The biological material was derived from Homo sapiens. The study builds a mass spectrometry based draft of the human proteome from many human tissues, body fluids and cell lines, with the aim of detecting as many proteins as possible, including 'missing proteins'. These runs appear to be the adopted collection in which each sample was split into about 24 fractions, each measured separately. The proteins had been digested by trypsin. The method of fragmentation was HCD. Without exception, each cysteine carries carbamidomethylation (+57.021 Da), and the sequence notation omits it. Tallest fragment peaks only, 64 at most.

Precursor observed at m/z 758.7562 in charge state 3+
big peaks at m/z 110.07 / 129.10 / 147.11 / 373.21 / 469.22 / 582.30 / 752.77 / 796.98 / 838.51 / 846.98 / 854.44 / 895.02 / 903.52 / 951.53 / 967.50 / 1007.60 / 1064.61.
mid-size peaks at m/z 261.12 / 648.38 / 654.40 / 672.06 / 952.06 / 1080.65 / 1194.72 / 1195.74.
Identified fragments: y1 147.11, y3 373.21, y7 838.51, y16++ 846.98, y17++ 903.52, b2 261.12, b4 469.22, b5 582.30, b10 967.50, b18++ 951.53, y1-H2O 129.10, y17-NH3++ 895.02, immonium H 110.07
Likeliest peptide: (ac)-AFAHITGGGLLENIPRVLPEK
How sure: 0.90
Chemical formula: C104H168N28O29
Calculated monoisotopic mass: 2273.2532 Da
Mass error: -2.8 ppm
Intensity explained: 67%
Backbone bonds with an ion: 7 of 20
Order not shown by the fragments: A1-F2, A3-H4, T6-L10, L11-I14, P15-L18, P19-E20